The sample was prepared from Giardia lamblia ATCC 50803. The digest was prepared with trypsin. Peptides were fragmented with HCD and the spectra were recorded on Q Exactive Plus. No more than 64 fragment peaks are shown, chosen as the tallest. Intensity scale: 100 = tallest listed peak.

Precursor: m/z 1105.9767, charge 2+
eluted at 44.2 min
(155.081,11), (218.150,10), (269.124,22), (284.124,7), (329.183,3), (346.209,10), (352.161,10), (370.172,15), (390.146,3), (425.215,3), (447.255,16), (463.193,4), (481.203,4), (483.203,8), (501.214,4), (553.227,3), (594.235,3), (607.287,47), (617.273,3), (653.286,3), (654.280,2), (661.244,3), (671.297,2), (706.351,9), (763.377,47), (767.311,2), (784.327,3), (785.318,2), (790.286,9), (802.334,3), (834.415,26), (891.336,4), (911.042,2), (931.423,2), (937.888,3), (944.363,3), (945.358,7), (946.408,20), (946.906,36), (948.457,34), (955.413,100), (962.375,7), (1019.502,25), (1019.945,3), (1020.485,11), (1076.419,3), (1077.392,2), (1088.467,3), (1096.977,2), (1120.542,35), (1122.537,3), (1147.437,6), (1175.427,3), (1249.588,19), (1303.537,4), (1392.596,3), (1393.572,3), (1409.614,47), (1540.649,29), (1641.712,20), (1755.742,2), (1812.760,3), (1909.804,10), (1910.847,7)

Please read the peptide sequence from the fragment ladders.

The uncharged mass of the precursor at m/z 1105.9767 (2+) is 2209.939 Da.

The y series is read from the C-terminus and starts from water plus a proton (19.018):
y2 218.150: +199.132 = a gap that could be A + K
y3 346.209: +128.059 = Q
y4 447.255: +101.046 = T
y5 607.287: +160.032 = C(+57.02)
y6 706.351: +99.064 = V
y7 763.377: +57.026 = G
y8 834.415: +71.038 = A
y9 948.457: +114.042 = N
y10 1019.502: +71.045 = A
y11 1120.542: +101.040 = T
y12 1249.588: +129.046 = E
y13 1409.614: +160.026 = C(+57.02)
y14 1540.649: +131.035 = M
y15 1641.712: +101.063 = T
y16 1755.742: +114.030 = N
y17 1812.760: +57.018 = G
y18 1909.804: +97.044 = P
Step from the final y ion to the whole peptide (MH+): 301.14 = residues left unassigned

b ions in order from the N-terminus, measured from a proton (1.007):
b? 671.297: +670.290 = residues left unassigned
b? 802.334: +131.037 = M
b? 962.375: +160.041 = C(+57.02)

These steps get as far as <301.14>PGNTMC(cam)ETANAGVC(cam)TQ<199.132>, leaving the gaps open.

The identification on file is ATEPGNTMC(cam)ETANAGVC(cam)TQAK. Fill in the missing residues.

- ATE: calculated 301.127, observed 301.14
- AK: calculated 199.132, observed 199.132
The whole peptide comes to 2209.940 Da, against 2209.939 measured.

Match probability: 99%
Fragment annotation: 955.41 (y(18)++); 607.29 (y(5)); 1409.61 (y(13)); 763.38 (y(7)); 946.91 (y(18)-NH3++); 1120.54 (y(11)); 948.46 (y(9)); 1540.65 (y(14)); 834.42 (y(8)); 1019.50 (y(10)); 269.12 (PGN internal); 1641.71 (y(15)); 946.41 (y(18)-H2O++); 1249.59 (y(12)); 447.26 (y(4)); 370.17 (PGNT internal); 155.08 (b(2)-H2O); 346.21 (y(3)); 218.15 (y(2)); 1909.80 (y(18)); 706.35 (y(6)); 284.12 (b(3)-H2O); 962.38 (b(9)); 945.36 (b(9)-NH3); 501.21 (PGNTM internal); 329.18 (y(3)-NH3); 1392.60 (y(13)-NH3); 1812.76 (y(17)); 944.36 (b(9)-H2O); 661.24 (PGNTMC(cam) internal); 553.23 (b(6)-NH3); 1175.43 (b(11)-NH3); 802.33 (b(8)); 1019.95 (y(19)++); 784.33 (b(8)-H2O); 390.15 (C(cam)TQ internal); 653.29 (b(7)-H2O); 1755.74 (y(16)); 671.30 (b(7)); 1096.98 (precursor-H2O++); 785.32 (b(8)-NH3); 931.42 (y(9)-NH3); 654.28 (b(7)-NH3)